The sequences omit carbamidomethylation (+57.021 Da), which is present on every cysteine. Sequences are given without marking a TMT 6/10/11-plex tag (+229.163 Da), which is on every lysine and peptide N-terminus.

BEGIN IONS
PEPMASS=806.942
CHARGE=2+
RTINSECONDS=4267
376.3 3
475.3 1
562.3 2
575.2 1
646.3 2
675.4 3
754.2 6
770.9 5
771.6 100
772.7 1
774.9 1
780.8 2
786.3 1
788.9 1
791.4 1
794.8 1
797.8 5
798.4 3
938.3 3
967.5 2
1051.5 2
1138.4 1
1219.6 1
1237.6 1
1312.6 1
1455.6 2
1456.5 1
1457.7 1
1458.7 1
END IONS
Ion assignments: 376.3 [y1], 475.3 [y2], 562.3 [y3], 575.2 [b3], 646.3 [b4], 675.4 [y4], 797.8 [prec-H2O++], 938.3 [b6], 1051.5 [b7], 1219.6 [b9-H2O]
Likeliest peptide: ACNAYELSVK (confidence 99%)
PTMs: only the fixed ones | Molecular formula: C65[13C]8H119N15[15N]2O21S | Cleavages seen: 6 of 9 | Residues whose order the peaks leave open: A1-N3, Y5-E6

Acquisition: The biological source of the sample is Mus musculus. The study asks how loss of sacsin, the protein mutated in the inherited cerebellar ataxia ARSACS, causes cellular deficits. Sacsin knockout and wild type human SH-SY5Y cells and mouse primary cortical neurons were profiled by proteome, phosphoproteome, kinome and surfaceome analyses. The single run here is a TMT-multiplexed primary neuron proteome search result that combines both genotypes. Enzymatic digestion was performed using trypsin. The method of fragmentation was CID. Fragments were measured at unit resolution, so match them within 0.5 m/z.